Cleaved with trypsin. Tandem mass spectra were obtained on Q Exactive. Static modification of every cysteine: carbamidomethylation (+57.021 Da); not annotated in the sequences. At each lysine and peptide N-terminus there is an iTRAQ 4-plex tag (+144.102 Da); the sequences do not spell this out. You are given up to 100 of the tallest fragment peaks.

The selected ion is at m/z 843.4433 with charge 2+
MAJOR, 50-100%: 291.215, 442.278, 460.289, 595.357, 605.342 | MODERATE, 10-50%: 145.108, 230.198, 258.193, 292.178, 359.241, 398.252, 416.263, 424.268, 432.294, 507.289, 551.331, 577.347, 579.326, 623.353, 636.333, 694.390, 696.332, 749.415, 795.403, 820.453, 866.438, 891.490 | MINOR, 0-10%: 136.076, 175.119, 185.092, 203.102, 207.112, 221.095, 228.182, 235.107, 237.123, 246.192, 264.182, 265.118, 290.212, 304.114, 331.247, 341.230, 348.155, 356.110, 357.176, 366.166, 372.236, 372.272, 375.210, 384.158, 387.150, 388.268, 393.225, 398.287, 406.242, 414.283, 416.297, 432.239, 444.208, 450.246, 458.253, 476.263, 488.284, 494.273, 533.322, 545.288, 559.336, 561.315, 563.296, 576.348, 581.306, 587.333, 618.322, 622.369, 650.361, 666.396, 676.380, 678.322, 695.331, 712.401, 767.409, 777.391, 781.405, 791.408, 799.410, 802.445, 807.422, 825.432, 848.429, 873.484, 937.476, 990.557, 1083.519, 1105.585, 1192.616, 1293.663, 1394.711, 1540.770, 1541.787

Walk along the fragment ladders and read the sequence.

The precursor at m/z 843.4433, charge 2+, has a neutral mass of 1684.872 Da.

Start at 19.018 (water plus a proton) and follow the y series from the C-terminus:
y1 291.215: +272.197 = K(+144.10)
y2 406.242: +115.027 = D
y3 507.289: +101.047 = T
y4 636.333: +129.044 = E
y5 749.415: +113.082 = L/I
y6 820.453: +71.038 = A
y7 891.490: +71.037 = A
y8 990.557: +99.067 = V
y9 1105.585: +115.028 = D
y10 1192.616: +87.031 = S
y11 1293.663: +101.047 = T
y12 1394.711: +101.048 = T
End of the y ladder to MH+: 291.17 = F with the terminal +144.10

From the N-terminus, the b series, with one proton (1.007) as its origin:
b1 292.178: +291.171 = F with the terminal +144.10
b2 393.225: +101.047 = T
b3 494.273: +101.048 = T
b4 581.306: +87.033 = S
b5 696.332: +115.026 = D
b6 795.403: +99.071 = V
b7 866.438: +71.035 = A
b8 937.476: +71.038 = A

This spectrum was matched to FTTSDVAAIETDK, which has a computed mass of 1684.876 Da. The mass differences alone cannot distinguish L from I.

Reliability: high
Peaks accounted for: y1 (291.22) | y2 (406.24) | y3 (507.29) | y4 (636.33) | y5 (749.42) | y6 (820.45) | y7 (891.49) | y8 (990.56) | y9 (1105.59) | y10 (1192.62) | y11 (1293.66) | y12 (1394.71) | b1 (292.18) | b2 (393.23) | b3 (494.27) | b4 (581.31) | b5 (696.33) | b6 (795.40) | b7 (866.44) | b8 (937.48) | y4-H2O (618.32) | y6-H2O (802.45) | y7-H2O (873.48) | b3-H2O (476.26) | b4-H2O (563.30) | b5-H2O (678.32) | b6-H2O (777.39) | b7-H2O (848.43) | a1 (264.18) | a6 (767.41) | int(TSD) (304.11) | int(DVAA) (357.18) | tag ion (145.11)